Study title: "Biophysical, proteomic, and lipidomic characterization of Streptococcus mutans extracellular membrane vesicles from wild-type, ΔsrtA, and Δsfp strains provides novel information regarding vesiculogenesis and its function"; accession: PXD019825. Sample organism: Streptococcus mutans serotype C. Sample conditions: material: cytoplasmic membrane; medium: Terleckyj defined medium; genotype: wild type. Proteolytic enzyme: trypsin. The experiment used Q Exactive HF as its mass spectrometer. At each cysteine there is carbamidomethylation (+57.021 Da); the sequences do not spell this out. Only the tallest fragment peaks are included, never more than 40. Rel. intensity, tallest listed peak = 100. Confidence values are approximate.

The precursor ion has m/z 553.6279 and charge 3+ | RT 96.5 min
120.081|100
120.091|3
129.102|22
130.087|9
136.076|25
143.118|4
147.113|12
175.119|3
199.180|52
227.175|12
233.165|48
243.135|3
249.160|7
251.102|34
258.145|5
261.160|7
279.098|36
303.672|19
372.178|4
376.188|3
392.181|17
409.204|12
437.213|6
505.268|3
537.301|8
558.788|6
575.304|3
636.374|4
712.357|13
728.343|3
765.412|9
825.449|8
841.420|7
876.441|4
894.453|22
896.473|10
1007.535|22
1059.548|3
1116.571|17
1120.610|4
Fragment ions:
  147.113 y1+ +K
  409.204 y3+ +FD
  537.301 y4+ +K
  636.374 y5+ +V
  1007.535 y8+ +LEE
  1120.610 y9+ +L
  261.160 b2+ +FI
  376.188 b3+ +D
  765.412 b6+ +YLL
  894.453 b7+ +E
  129.102 y1-H2O+
  130.087 y1-NH3+
  392.181 y3-NH3+
  876.441 b7-H2O+
  233.165 a2+
  243.135 internal LE
  251.102 internal DY-CO
  279.098 internal DY
  372.178 internal LEE
  120.081 immonium F
  136.076 immonium Y
Interpretation: FIDYLLEEVKFDK
P(correct): 0.99
Calculated monoisotopic mass: 1657.8603 Da | Error: +0.9 ppm | From protein: LysR family transcriptional regulator (IGS65_002195, A0AAX1K3G5) | Protein positions: 290-302 | Observed mass: 1657.862 Da | Order taken from the database: F1-I2, F11-D12
Another precursor seems to contribute: LIFGIGYALHDAIEK [z=3] - b2+ 227.175, y5+ 575.304, y6+ 712.357, y8+ 896.473, y9+ 1059.548